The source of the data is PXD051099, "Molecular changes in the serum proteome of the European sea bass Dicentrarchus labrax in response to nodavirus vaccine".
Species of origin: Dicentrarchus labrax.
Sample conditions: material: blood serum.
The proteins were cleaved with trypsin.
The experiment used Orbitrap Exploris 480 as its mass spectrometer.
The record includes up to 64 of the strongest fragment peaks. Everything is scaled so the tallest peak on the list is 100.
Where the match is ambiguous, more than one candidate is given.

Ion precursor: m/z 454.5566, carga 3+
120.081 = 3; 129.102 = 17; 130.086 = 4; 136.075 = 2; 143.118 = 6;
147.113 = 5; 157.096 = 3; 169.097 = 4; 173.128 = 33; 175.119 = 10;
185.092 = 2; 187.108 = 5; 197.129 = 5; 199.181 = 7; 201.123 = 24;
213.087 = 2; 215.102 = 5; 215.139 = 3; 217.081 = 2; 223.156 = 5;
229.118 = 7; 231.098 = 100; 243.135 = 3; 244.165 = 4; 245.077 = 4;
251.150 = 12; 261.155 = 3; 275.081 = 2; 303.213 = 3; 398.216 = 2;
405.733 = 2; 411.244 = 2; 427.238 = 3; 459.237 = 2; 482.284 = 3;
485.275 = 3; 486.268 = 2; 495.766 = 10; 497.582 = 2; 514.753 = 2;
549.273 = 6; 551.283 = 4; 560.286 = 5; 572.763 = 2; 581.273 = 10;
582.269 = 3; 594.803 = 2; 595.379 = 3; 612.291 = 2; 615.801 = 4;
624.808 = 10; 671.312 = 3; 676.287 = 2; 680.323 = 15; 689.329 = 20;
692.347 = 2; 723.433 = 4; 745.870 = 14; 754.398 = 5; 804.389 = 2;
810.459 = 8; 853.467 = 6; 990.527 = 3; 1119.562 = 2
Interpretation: SLDELKMM[Oxidation]HNK
Match probability: 0.55
Lower-ranked matches: SLDELKM[Oxidation]MHNK (0.45)
Protein: Lumican (A0A8C4ISM2)
Peak annotations (first sequence):
120.081 = 3 <?>; 129.102 = 17 <y1-H2O+>; 130.086 = 4 <y1-NH3+>; 136.075 = 2 <?>; 143.118 = 6 <?>;
147.113 = 5 <y1+>; 157.096 = 3 <?>; 169.097 = 4 <?>; 173.128 = 33 <a2+>; 175.119 = 10 <?>;
185.092 = 2 <?>; 187.108 = 5 <?>; 197.129 = 5 <?>; 199.181 = 7 <?>; 201.123 = 24 <b2+>;
213.087 = 2 <?>; 215.102 = 5 <?>; 215.139 = 3 <?>; 217.081 = 2 <?>; 223.156 = 5 <?>;
229.118 = 7 <?>; 231.098 = 100 <?>; 243.135 = 3 <?>; 244.165 = 4 <?>; 245.077 = 4 <?>;
251.150 = 12 <?>; 261.155 = 3 <y2+>; 275.081 = 2 <?>; 303.213 = 3 <?>; 398.216 = 2 <y3+>;
405.733 = 2 <?>; 411.244 = 2 <?>; 427.238 = 3 <y7-CH4SO++>; 459.237 = 2 <y7++>; 482.284 = 3 <?>;
485.275 = 3 <?>; 486.268 = 2 <?>; 495.766 = 10 <?>; 497.582 = 2 <?>; 514.753 = 2 <y8-H2O++>;
549.273 = 6 <y9-CH4SO++>; 551.283 = 4 <?>; 560.286 = 5 <?>; 572.763 = 2 <y9-NH3++>; 581.273 = 10 <y9++>;
582.269 = 3 <?>; 594.803 = 2 <?>; 595.379 = 3 <?>; 612.291 = 2 <y5-CH4SO+>; 615.801 = 4 <?>;
624.808 = 10 <?>; 671.312 = 3 <?>; 676.287 = 2 <y5+>; 680.323 = 15 <?>; 689.329 = 20 <?>;
692.347 = 2 <?>; 723.433 = 4 <?>; 745.870 = 14 <?>; 754.398 = 5 <?>; 804.389 = 2 <y6+>;
810.459 = 8 <?>; 853.467 = 6 <y7-CH4SO+>; 990.527 = 3 <?>; 1119.562 = 2 <?>